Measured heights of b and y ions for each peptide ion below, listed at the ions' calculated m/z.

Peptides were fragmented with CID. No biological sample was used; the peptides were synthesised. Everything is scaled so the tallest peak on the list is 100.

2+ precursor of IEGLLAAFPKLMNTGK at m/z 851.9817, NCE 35
<pre>
243.134 (2) = b_2
300.155 (10) = b_3
305.182 (2) = y_3
413.239 (9) = b_4
419.225 (4) = y_4
518.286 (2) = y_9 2+
526.324 (4) = b_5
550.265 (6) = y_5
553.805 (2) = y_10 2+
589.324 (12) = y_11 2+
597.361 (7) = b_6
642.873 (1) = b_12 2+
645.866 (13) = y_12 2+
663.349 (9) = y_6
668.398 (8) = b_7
699.894 (4) = b_13 2+
702.408 (21) = y_13 2+
730.918 (53) = y_14 2+
750.418 (2) = b_14 2+
791.444 (6) = y_7
795.440 (23) = y_15 2+
815.466 (19) = b_8
888.497 (100) = y_8
1035.566 (71) = y_9
1040.614 (1) = b_10
1106.603 (73) = y_10
1153.698 (6) = b_11
1177.640 (69) = y_11
1284.738 (5) = b_12
1290.724 (25) = y_12
1398.781 (5) = b_13
1460.829 (3) = y_14
1499.829 (3) = b_14
1556.850 (1) = b_15
</pre>

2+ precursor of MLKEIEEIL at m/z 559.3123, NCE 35
<pre>
245.186 (18) = y_2
372.702 (4) = b_6 2+
373.227 (9) = b_3
374.229 (6) = y_3
437.223 (20) = b_7 2+
493.765 (100) = b_8 2+
502.269 (5) = b_4
503.271 (21) = y_4
615.353 (23) = b_5
616.355 (8) = y_5
744.396 (14) = b_6
745.398 (9) = y_6
873.439 (85) = b_7
986.577 (44) = y_8
</pre>

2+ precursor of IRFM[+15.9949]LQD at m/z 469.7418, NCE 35
<pre>
262.103 (7) = y_2
270.192 (10) = b_2
282.652 (3) = b_4 2+
339.194 (17) = b_5 2+
375.187 (7) = y_3
403.223 (100) = b_6 2+
413.200 (4) = y_6 2+
417.261 (2) = b_3
564.296 (16) = b_4
669.291 (8) = y_5
677.380 (22) = b_5
805.439 (13) = b_6
</pre>

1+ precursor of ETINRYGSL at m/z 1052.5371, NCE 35
<pre>
439.219 (3) = y_4
595.320 (10) = y_5
614.326 (16) = b_5
709.363 (6) = y_6
777.389 (5) = b_6
822.447 (4) = y_7
834.410 (4) = b_7
921.442 (48) = b_8
923.495 (100) = y_8
</pre>

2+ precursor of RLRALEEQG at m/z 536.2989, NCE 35
<pre>
204.098 (5) = y_2
249.169 (3) = b_4 2+
270.192 (3) = b_2
305.711 (7) = b_5 2+
370.232 (66) = b_6 2+
426.294 (31) = b_3
434.754 (100) = b_7 2+
458.248 (1) = y_8 2+
462.183 (2) = y_4
497.331 (4) = b_4
498.783 (46) = b_8 2+
575.267 (1) = y_5
610.415 (3) = b_5
646.304 (2) = y_6
739.457 (3) = b_6
802.405 (6) = y_7
868.500 (2) = b_7
915.489 (9) = y_8
</pre>

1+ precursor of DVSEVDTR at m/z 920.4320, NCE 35
<pre>
276.167 (26) = y_2
431.177 (1) = b_4
490.262 (9) = y_4
530.246 (2) = b_5
706.337 (5) = y_6
746.320 (1) = b_7
805.405 (100) = y_7
</pre>

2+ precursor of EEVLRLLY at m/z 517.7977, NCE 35
<pre>
182.081 (100) = y_1
259.092 (10) = b_2
295.165 (26) = y_2
358.161 (6) = b_3
370.719 (8) = b_6 2+
388.755 (10) = y_6 2+
408.249 (12) = y_3
427.261 (46) = b_7 2+
453.276 (18) = y_7 2+
471.245 (6) = b_4
564.350 (44) = y_4
627.346 (6) = b_5
677.434 (28) = y_5
740.430 (14) = b_6
776.503 (20) = y_6
853.514 (54) = b_7
</pre>